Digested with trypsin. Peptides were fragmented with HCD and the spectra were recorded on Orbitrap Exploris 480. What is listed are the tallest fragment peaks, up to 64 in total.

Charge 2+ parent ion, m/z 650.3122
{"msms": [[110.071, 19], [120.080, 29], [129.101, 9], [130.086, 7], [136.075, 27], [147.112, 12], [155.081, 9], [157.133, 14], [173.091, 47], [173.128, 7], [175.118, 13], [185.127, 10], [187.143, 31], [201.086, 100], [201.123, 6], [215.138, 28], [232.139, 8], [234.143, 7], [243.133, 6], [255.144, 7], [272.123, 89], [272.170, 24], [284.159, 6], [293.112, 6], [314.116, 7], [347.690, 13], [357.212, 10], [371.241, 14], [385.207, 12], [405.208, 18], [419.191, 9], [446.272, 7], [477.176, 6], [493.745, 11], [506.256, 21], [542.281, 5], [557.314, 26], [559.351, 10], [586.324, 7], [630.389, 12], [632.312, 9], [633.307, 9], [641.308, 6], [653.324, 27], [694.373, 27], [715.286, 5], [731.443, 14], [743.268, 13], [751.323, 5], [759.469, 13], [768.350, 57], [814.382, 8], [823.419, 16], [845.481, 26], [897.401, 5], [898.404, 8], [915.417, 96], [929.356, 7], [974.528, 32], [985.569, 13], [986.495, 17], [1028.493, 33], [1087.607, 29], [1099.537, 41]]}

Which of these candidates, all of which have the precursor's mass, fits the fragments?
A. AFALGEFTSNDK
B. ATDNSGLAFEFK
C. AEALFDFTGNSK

Pick C, AEALFDFTGNSK.

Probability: 0.99
Ions assigned: 201.086 b2, 915.417 y8, 272.123 b3, 768.350 y7, 173.091 a2, 1099.537 y10, 1028.493 y9, 120.080 imm F, 653.324 y6, 506.256 y5, 405.208 y4, 157.133 internal-AL-CO, 147.112 y1, 385.207 b4, 185.127 internal-AL, 357.212 a4, 129.101 y1-H2O, 130.086 y1-NH3, 234.143 y2, 641.308 precursor-H2O 2+, 751.323 y7-NH3, 897.401 y8-H2O